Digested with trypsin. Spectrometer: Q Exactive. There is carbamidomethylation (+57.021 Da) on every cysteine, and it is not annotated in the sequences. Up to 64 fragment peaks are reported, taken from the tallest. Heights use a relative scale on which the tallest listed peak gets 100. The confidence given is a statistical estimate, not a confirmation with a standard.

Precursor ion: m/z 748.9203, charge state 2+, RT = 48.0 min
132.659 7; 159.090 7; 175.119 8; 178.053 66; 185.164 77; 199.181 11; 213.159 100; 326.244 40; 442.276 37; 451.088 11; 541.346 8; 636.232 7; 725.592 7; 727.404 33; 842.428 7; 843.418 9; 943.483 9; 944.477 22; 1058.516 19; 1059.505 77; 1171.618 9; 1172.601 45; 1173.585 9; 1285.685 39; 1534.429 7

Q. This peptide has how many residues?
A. Number of residues: 14.

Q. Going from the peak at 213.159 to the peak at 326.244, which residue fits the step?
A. The distance between the peaks is 113.085, which fits the residue mass of leucine or isoleucine (L/I), 113.084.

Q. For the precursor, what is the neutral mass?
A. Result 1495.826 Da; calc: (m/z − 1.00728) × 2.

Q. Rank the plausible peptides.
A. {"IVLLDTDGEVPLGR": "99%"}

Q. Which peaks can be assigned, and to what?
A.
- y1, 175.119
- a2, 185.164
- b2, 213.159
- b3, 326.244
- y4, 442.276
- y5, 541.346
- y7, 727.404
- y8, 842.428
- y9, 943.483
- y10, 1058.516

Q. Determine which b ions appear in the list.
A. b2 and b3.

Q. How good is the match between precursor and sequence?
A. Calculation gives m/z 748.9196, hence an error of +1.0 ppm.

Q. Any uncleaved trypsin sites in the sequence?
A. No.

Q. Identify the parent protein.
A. 6-deoxyerythronolide-B synthase (RAM_03175, A0A9R0NRA2), residues 1290 to 1303.